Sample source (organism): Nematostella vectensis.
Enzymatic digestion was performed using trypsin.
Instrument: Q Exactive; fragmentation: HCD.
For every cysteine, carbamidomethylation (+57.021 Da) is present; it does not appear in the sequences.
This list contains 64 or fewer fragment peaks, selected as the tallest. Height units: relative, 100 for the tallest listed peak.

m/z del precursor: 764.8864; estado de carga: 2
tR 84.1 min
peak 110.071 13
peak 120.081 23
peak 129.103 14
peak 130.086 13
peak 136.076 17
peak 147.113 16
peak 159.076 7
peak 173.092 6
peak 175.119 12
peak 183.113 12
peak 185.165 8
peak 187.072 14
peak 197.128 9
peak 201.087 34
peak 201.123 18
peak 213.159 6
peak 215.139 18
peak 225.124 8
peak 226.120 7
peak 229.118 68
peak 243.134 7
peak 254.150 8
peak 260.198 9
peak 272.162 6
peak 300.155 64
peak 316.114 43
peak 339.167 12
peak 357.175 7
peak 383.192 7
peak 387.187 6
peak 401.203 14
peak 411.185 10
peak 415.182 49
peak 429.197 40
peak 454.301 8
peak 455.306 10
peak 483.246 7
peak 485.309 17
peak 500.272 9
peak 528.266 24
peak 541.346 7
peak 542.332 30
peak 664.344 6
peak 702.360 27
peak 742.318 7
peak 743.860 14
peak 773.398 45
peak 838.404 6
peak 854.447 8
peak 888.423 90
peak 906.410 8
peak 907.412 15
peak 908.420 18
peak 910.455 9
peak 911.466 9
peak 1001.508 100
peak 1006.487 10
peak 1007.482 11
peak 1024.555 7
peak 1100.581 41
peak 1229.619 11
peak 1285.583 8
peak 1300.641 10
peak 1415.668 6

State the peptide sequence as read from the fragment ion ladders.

The neutral mass of the precursor (m/z 764.8864, 2+) is 1527.758 Da.

y series, read from the C-terminus, starting from water plus a proton (19.018):
y1 147.113: +128.095 = K
y2 260.198: +113.085 = L/I
y4 485.309: +225.111 = a gap, perhaps P + Q
y5 542.332: +57.023 = G
y6 702.360: +160.028 = C(+57.02)
y7 773.398: +71.038 = A
y8 888.423: +115.025 = D
y9 1001.508: +113.085 = L/I
y10 1100.581: +99.073 = V
y11 1229.619: +129.038 = E
From the final y ion to the full peptide (MH+): 299.15 = a gap, perhaps L/I + W

b fragments, read from the N-terminus, starting with one proton (1.007):
b2 229.118: +228.111 = a gap, perhaps D + L/I, or E + V, or M + P
b3 300.155: +71.037 = A
b4 429.197: +129.042 = E
b5 528.266: +99.069 = V

Reading, N- to C-terminus: <228.111>AEVLDACG<225.111>LK (unresolved stretches are given as masses). Leu and Ile weigh the same, so both are written L.

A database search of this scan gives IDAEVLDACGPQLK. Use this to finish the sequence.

The gap of 228.111 is ID, calculated 228.111.
The gap of 225.111 is PQ, calculated 225.111.
Peptide mass: 1527.760 Da (calculated).

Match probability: 0.99
Assigned peaks: {"129.103": "y_1-H2O", "130.086": "y_1-NH3", "147.113": "y_1", "159.076": "internal DA-CO", "173.092": "internal AE-CO", "185.165": "internal VL-CO", "187.072": "internal DA", "201.087": "internal AE", "201.123": "a_2", "213.159": "internal VL", "226.120": "internal PQ", "229.118": "b_2", "260.198": "y_2", "272.162": "a_3", "300.155": "b_3", "316.114": "internal DAE", "401.203": "a_4", "411.185": "b_4-H2O", "415.182": "internal DAEV", "429.197": "b_4", "485.309": "y_4", "500.272": "a_5", "528.266": "b_5", "542.332": "y_5", "702.360": "y_6", "773.398": "y_7", "888.423": "y_8", "1001.508": "y_9", "1100.581": "y_10", "1229.619": "y_11"}